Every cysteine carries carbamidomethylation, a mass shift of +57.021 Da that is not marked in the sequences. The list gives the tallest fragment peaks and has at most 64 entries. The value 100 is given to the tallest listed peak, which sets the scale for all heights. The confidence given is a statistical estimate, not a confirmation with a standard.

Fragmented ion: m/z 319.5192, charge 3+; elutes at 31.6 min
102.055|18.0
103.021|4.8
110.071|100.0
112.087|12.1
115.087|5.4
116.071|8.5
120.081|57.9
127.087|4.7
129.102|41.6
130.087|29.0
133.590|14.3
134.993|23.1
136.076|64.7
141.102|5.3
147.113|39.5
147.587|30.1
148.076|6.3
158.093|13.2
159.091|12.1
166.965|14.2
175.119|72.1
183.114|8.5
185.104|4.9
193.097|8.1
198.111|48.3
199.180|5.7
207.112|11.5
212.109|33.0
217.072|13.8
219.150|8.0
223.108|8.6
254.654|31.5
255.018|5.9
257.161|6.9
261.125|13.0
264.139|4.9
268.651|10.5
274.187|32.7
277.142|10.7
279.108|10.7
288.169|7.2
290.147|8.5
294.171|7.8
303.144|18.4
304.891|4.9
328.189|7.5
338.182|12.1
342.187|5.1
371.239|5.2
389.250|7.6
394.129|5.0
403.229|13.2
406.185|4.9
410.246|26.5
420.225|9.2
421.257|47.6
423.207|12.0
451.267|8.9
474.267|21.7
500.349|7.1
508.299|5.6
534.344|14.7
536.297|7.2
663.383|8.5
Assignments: 175.119 [y1], 274.187 [y2], 421.257 [y3], 534.344 [y4], 663.383 [y5], 410.246 [y6 2+], 294.171 [b2], 147.587 [b2 2+], 423.207 [b3], 212.109 [b3 2+], 536.297 [b4], 268.651 [b4 2+], 342.187 [b5 2+], 158.093 [y1-NH3], 257.161 [y2-NH3], 277.142 [b2-NH3], 406.185 [b3-NH3], 508.299 [a4], 102.055 [imm(E)], 110.071 [imm(H)], 112.087 [imm(R-NH3)], 120.081 [imm(F)]
Potential peptides:
- HREIFVR [99%]
Modifications: none | Formula: C43H69N15O10 | Bonds covered: 6 of 6 | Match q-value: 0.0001 | Protein's organism: Bombyx mori | Order not shown by the fragments: none

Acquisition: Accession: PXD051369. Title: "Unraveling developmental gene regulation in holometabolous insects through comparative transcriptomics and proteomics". The sample comes from Bombyx mori. Protease used: trypsin. Acquisition: HCD on Orbitrap Exploris 480.